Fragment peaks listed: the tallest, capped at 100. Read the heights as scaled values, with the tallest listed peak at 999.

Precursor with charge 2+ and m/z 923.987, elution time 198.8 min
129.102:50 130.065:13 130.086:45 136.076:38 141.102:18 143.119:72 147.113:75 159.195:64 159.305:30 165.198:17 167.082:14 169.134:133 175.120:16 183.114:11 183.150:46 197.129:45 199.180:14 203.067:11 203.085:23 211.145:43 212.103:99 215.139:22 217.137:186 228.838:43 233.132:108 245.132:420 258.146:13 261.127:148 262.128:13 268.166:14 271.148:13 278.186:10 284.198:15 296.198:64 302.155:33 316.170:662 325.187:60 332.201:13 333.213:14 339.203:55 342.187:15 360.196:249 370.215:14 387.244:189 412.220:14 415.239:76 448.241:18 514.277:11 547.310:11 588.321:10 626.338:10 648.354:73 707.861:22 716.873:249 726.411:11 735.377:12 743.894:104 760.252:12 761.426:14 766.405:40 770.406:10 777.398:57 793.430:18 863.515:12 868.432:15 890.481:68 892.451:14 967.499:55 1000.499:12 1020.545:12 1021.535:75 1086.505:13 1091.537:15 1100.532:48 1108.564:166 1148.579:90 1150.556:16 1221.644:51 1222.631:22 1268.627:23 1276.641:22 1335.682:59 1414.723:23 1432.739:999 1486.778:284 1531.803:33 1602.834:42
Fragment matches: 1432.739 = y13 | 316.170 = b3 | 245.132 = b2 | 716.873 = y13^2 | 387.244 = a4 | 217.137 = a2 | 1108.564 = y10 | 169.134 = internal-VP-28 | 212.103 = internal-PN | 415.239 = b4 | 147.113 = y1 | 1021.535 = y9 | 648.354 = y6 | 890.481 = y8 | 325.187 = internal-PNL | 1335.682 = y12 | 777.398 = y7 | 1221.644 = y11 | 129.102 = y1-18 | 197.129 = internal-VP | 130.086 = y1-17 | 1602.834 = y15 | 766.405 = y14^2 | 1531.803 = y14 | 302.155 = internal-MAV | 1414.723 = y13-18 | 203.085 = internal-MA | 707.861 = y13-18^2 | 448.241 = y4 | 1091.537 = y10-17 | 412.220 = internal-PNLS | 268.166 = internal-AVP | 333.213 = y3 | 203.067 = internal-DS | 547.310 = y5 | 626.338 = b6
Interpretation: LMAVPNLSMLETVDSVK
Confidence in the match: 99%
Molecular formula: C80H139N19O26S2
Monoisotopic mass: 1845.9580 Da
Intensity explained: 67%
Cleavages seen: 14 of 16
Protein: Pyridoxal phosphate homeostasis protein (Plpbp, Q9Z2Y8)
Protein's organism: Mus musculus
Measured neutral mass: 1845.959 Da
Stretches of unproven order: L1-M2, S15-V16
Probably mixed in: M(ox)IVPLQGAQMLQMLEK, 2+, precursor 923.49. Ions: 261.127 = b2 | 360.196 = b3 | 761.426 = y6 | 1148.579 = y10 | 1276.641 = y11 | 1486.778 = y13

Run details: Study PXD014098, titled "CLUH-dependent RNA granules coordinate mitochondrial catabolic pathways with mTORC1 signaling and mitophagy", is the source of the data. The origin of the sample is Mus musculus. Recorded for this sample: material: primary hepatocytes; genotype: liver-specific Cluh knockout. Proteolysis: trypsin. Spectra were acquired by HCD fragmentation; the instrument was Q Exactive.